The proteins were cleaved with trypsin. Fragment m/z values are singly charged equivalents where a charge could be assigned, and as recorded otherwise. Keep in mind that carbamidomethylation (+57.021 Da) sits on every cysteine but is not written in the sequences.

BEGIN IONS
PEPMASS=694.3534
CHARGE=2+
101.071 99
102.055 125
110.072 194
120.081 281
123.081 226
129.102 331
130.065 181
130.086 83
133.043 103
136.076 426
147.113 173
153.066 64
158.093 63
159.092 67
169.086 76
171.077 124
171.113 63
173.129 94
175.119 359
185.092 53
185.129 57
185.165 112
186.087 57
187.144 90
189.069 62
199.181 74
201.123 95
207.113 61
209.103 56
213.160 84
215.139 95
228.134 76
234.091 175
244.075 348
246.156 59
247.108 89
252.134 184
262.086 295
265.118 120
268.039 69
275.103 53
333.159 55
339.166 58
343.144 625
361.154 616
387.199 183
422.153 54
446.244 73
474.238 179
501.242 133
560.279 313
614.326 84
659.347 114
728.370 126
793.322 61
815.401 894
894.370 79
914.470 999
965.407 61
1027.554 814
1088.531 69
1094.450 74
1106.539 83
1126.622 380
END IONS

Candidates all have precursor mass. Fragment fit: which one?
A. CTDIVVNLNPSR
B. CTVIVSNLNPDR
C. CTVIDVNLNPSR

Answer: B (CTVIVSNLNPDR). How many b and y ions does each candidate match? 4 for A, 12 for B and 8 for C.

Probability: 99%
Peak assignments: 175.12 y_1, 387.20 y_3, 501.24 y_4, 614.33 y_5, 728.37 y_6, 815.40 y_7, 914.47 y_8, 1027.55 y_9, 1126.62 y_10, 262.09 b_2, 361.15 b_3, 474.24 b_4, 158.09 y_1-NH3, 244.08 b_2-H2O, 343.14 b_3-H2O, 133.04 a_1, 234.09 a_2, 333.16 a_3, 446.24 a_4, 173.13 int TV-CO, 185.17 int VI-CO, 201.12 int TV, 213.16 int VI, 228.13 int NL